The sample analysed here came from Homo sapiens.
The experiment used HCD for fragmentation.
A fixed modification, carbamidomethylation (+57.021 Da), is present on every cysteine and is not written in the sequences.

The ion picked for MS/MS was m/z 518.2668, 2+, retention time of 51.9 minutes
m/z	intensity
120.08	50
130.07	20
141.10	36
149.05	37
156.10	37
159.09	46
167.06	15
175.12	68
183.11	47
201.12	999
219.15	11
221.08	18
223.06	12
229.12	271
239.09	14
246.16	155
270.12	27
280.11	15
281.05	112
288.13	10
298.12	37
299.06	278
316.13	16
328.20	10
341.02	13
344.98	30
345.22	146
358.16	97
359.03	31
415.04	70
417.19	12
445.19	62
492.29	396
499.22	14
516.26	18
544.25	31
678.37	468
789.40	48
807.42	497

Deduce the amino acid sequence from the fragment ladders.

Since the precursor at m/z 518.2668 has charge 2+, its neutral mass is 1034.519 Da.

y series, reading in from the C-terminus, initial value water plus a proton (19.018):
y1 175.12: +156.10 = R
y2 246.16: +71.04 = A
y3 345.22: +99.06 = V
y4 492.29: +147.07 = F
y5 678.37: +186.08 = W
y6 807.42: +129.05 = E
What remains between the final y ion and the whole peptide (MH+)? 228.11 = a gap that could be D + L/I, or E + V, or M + P

The b ions, taken from the N-terminus, build up from a proton (1.007):
b2 229.12: +228.11 = a gap that could be D + L/I, or E + V, or M + P
b3 358.16: +129.04 = E

Together the steps give [gap 228.11]EWFVAR, with each open stretch written as its mass.

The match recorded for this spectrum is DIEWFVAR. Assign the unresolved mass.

228.11: DI, 228.111 by calculation
The whole peptide comes to 1034.519 Da, against 1034.519 measured.

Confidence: 99%
Fragment matches: y1 (175.12), y2 (246.16), y3 (345.22), y4 (492.29), y5 (678.37), y6 (807.42), b2 (229.12), b3 (358.16), y3-NH3 (328.20), y6-H2O (789.40), a2 (201.12), int. EW-CO (288.13), int. EW-H2O (298.12), int. EW (316.13), imm(F) (120.08), imm(W) (159.09)